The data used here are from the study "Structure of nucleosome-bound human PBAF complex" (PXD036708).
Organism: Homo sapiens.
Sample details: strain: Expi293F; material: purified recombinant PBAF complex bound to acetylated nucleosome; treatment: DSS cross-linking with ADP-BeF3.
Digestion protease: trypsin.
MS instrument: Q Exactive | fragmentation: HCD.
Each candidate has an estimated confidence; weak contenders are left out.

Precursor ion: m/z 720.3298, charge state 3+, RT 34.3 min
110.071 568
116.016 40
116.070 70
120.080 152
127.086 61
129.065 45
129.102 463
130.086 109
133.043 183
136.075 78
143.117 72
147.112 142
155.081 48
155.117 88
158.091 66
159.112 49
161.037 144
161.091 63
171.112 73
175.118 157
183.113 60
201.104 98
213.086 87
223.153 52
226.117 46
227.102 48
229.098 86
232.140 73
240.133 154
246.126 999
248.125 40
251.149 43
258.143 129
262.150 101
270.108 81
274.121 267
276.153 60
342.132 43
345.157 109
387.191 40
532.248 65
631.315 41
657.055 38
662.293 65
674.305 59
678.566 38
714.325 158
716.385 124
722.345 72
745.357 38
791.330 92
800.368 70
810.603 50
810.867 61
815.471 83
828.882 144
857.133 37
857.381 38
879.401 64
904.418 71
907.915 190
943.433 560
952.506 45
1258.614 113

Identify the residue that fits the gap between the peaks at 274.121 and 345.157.
The gap equals 71.036 and corresponds to alanine (A), which has a residue mass of 71.037.

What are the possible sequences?
#1 C[+57.0215]IAGTGPDEPEKLEGAEEEK (prob. 0.99)

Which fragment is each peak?
147.11: y1, 276.15: y2, 662.29: y6, 791.33: y7, 904.42: y8, 1258.61: y11, 800.37: y14(2+), 828.88: y15(2+), 879.40: y16(2+), 907.92: y17(2+), 943.43: y18(2+), 274.12: b2, 345.16: b3, 129.10: y1-H2O, 130.09: y1-NH3, 258.14: y2-H2O, 387.19: y3-H2O, 133.04: a1, 246.13: a2, 714.33: prec-H2O(3+), 127.09: internal-GP-CO, 129.07: internal-AG, 155.08: internal-GP, 213.09: internal-PD, 227.10: internal-EP, 270.11: internal-GPD

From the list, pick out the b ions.
b2 and b3.

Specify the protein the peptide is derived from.
SWI/SNF complex subunit SMARCC1 (SMARCC1, Q92922), residues 761 to 780.